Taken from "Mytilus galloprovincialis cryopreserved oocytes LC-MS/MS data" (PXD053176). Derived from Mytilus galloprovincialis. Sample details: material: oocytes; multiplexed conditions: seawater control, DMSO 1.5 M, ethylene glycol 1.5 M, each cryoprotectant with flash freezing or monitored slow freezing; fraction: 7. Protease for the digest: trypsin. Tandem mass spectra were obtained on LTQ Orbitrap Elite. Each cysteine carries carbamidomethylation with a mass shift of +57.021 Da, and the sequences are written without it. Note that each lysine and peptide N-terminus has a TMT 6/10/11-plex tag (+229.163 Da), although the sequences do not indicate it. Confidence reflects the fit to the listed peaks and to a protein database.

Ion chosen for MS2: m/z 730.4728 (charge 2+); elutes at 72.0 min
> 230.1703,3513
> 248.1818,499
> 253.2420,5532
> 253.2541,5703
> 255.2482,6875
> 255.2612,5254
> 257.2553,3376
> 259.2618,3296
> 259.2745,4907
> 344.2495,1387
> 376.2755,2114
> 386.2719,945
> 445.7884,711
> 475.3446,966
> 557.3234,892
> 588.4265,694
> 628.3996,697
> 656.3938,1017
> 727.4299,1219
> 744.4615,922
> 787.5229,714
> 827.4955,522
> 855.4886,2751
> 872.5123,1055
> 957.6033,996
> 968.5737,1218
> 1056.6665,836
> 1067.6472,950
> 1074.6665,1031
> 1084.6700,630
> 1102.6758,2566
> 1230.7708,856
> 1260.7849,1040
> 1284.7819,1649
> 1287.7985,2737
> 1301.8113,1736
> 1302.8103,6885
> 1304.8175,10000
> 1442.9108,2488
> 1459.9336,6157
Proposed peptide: RSTVAQIVK [very high]
PTMs: only the fixed ones; Calculated monoisotopic mass: 1458.9288 Da; Mass error: +1.5 ppm; Explained intensity: 28%; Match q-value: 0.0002; Source protein: ATP synthase subunit alpha (MGAL_10B056553, A0A8B6CRC1); Position in protein: 251-259; Observed mass: 1458.931 Da
Peaks accounted for:
> 230.1703,3513 whole tag
> 248.1818,499 ?
> 253.2420,5532 ?
> 253.2541,5703 ?
> 255.2482,6875 ?
> 255.2612,5254 ?
> 257.2553,3376 ?
> 259.2618,3296 ?
> 259.2745,4907 ?
> 344.2495,1387 ?
> 376.2755,2114 y1
> 386.2719,945 b1
> 445.7884,711 ?
> 475.3446,966 y2
> 557.3234,892 b3-NH3
> 588.4265,694 y3
> 628.3996,697 ?
> 656.3938,1017 b4-NH3
> 727.4299,1219 b5-NH3
> 744.4615,922 b5
> 787.5229,714 y5
> 827.4955,522 ?
> 855.4886,2751 b6-NH3
> 872.5123,1055 b6
> 957.6033,996 ?
> 968.5737,1218 b7-NH3
> 1056.6665,836 y8-H2O
> 1067.6472,950 b8-NH3
> 1074.6665,1031 y8
> 1084.6700,630 b8
> 1102.6758,2566 ?
> 1230.7708,856 ?
> 1260.7849,1040 ?
> 1284.7819,1649 ?
> 1287.7985,2737 ?
> 1301.8113,1736 ?
> 1302.8103,6885 ?
> 1304.8175,10000 ?
> 1442.9108,2488 ?
> 1459.9336,6157 precursor